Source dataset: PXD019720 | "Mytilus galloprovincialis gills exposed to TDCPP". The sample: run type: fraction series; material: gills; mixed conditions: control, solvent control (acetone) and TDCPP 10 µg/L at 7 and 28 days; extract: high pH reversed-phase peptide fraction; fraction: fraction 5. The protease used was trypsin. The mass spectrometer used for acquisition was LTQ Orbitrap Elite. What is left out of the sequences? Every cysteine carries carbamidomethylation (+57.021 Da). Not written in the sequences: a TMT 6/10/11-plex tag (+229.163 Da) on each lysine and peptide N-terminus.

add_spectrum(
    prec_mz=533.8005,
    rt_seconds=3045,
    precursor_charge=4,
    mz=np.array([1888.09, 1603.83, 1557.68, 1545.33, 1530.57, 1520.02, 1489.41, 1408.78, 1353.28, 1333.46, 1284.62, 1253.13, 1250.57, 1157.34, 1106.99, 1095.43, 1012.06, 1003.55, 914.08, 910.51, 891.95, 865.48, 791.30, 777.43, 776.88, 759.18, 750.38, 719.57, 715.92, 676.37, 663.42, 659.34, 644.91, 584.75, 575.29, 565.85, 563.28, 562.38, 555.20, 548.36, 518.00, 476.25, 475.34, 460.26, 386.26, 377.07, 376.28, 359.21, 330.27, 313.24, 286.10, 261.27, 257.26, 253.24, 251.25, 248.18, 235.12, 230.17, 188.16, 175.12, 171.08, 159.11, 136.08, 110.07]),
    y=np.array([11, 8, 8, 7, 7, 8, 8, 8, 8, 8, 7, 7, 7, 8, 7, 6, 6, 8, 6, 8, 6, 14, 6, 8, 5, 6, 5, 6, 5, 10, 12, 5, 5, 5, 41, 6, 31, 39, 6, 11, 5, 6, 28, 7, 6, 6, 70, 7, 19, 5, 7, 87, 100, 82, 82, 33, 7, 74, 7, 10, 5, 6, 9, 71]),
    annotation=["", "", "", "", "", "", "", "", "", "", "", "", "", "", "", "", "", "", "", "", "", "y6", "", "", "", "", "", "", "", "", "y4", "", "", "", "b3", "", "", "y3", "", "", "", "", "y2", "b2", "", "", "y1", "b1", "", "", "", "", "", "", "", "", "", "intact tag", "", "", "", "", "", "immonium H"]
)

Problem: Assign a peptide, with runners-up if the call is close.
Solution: ETDKPHTSDTSVK
Probability correct: 0.99
Other contenders: none in contention

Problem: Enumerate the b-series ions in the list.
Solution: b1, b2 and b3.

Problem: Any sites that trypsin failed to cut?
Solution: The peptide contains none.

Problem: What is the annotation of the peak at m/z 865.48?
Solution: It is y6 at m/z 865.48: the last 6 residues (SDTSVK), charge 1+.

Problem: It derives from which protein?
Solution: Dystonin (MGAL_10B065686, A0A8B6GZS7), residues 2049 to 2061.